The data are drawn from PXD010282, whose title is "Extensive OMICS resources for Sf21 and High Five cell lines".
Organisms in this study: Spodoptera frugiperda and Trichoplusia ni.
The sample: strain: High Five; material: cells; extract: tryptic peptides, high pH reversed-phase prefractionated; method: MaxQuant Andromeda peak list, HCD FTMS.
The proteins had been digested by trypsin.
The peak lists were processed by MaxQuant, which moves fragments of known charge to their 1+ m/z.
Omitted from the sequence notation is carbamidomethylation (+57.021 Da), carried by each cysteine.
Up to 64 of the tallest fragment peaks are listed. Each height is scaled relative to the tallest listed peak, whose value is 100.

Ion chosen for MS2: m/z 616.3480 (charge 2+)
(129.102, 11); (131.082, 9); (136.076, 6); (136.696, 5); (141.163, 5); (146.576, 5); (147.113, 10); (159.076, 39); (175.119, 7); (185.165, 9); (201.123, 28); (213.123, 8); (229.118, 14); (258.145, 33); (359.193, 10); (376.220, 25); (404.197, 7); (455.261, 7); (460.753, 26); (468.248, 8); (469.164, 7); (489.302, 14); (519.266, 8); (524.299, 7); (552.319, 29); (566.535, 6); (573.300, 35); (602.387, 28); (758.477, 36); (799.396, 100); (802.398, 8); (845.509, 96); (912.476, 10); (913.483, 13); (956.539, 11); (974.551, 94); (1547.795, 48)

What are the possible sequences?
{"SAVESGVLIQTK": "99%"}

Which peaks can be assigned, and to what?
129.102: y1-H2O
131.082: a2
147.113: y1
159.076: b2
201.123: int. VE-CO
229.118: int. VE
258.145: b3
359.193: y3-NH3
376.220: y3
489.302: y4
602.387: y5
758.477: y7
845.509: y8
956.539: y9-H2O
974.551: y9